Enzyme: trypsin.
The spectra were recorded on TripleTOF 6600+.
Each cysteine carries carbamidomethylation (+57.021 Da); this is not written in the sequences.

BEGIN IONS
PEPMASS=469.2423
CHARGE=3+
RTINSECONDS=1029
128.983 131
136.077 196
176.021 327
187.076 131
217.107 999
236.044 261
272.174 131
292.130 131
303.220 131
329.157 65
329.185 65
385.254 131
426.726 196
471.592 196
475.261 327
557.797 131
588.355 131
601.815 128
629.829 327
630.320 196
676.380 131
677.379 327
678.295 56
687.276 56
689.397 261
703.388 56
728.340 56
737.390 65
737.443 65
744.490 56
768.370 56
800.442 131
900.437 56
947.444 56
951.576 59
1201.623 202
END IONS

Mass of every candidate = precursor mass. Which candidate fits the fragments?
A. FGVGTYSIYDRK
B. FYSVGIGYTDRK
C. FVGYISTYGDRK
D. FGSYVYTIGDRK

Which one? D, FGSYVYTIGDRK. Matched ions (b and y): 3 for A, 3 for B, 3 for C and 9 for D.

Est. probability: 99%
Fragment assignments:
475.261 → y4
629.829 → y11^2
689.397 → y6
1201.623 → y10
136.077 → imm Y
426.726 → y7^2
292.130 → b3
303.220 → y2
557.797 → y9^2
588.355 → y5
329.157 → internal GDR